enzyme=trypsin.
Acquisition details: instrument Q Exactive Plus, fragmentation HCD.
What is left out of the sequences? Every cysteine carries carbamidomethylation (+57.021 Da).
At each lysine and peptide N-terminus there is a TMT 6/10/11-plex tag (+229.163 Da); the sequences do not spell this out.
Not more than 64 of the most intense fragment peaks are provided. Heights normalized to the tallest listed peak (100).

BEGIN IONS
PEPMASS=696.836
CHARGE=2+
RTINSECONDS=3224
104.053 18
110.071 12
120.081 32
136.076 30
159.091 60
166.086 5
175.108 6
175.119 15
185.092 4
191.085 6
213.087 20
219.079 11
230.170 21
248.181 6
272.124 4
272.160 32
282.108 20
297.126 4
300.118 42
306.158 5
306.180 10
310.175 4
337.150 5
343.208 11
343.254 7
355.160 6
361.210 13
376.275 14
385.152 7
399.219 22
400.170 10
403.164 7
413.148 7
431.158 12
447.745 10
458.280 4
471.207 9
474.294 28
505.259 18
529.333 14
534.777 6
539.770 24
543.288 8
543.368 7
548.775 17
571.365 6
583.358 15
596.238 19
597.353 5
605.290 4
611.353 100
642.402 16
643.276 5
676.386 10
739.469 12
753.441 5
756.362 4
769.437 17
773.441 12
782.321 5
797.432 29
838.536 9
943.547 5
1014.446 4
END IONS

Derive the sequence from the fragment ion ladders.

In neutral form, the 2+ precursor at m/z 696.836 has a mass of 1391.657 Da.

With water plus a proton (19.018) as the starting point, the y ladder from the C-terminus reads:
y1 166.086: +147.068 = F
y2 297.126: +131.040 = M
y? 596.238: +299.112 = a gap, left open
y? 782.321: +186.083 = W
Intact peptide (MH+) less the final y ion: 610.34 = a gap, left open

The b ions, taken from the N-terminus, build up from a proton (1.007):
b1 361.210: +360.203 = M with the terminal +229.16
b2 474.294: +113.084 = L/I
b3 611.353: +137.059 = H
b4 797.432: +186.079 = W

These singly charged ions give only part of the sequence: MLHW(299.112 Da)MF. Read L as L or I.

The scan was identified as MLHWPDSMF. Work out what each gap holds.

299.112: PDS, 299.112 by calculation
Calculated mass 1391.657 Da; observed 1391.657 Da.

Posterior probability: 0.99
Fragment assignments: 166.09 -> y1 | 297.13 -> y2 | 596.24 -> y5 | 782.32 -> y6 | 361.21 -> b1 | 474.29 -> b2 | 611.35 -> b3 | 797.43 -> b4 | 399.22 -> b4²⁺ | 447.75 -> b5²⁺ | 505.26 -> b6²⁺ | 548.78 -> b7²⁺ | 1014.45 -> y8-H2O | 539.77 -> b7-H2O²⁺ | 605.29 -> b8-H2O²⁺ | 583.36 -> a3 | 769.44 -> a4 | 185.09 -> int PD-CO | 191.09 -> int SM-CO | 213.09 -> int PD | 219.08 -> int SM | 282.11 -> int PDS-H2O | 300.12 -> int PDS | 431.16 -> int PDSM | 104.05 -> imm M | 110.07 -> imm H | 120.08 -> imm F | 159.09 -> imm W | 230.17 -> tag ion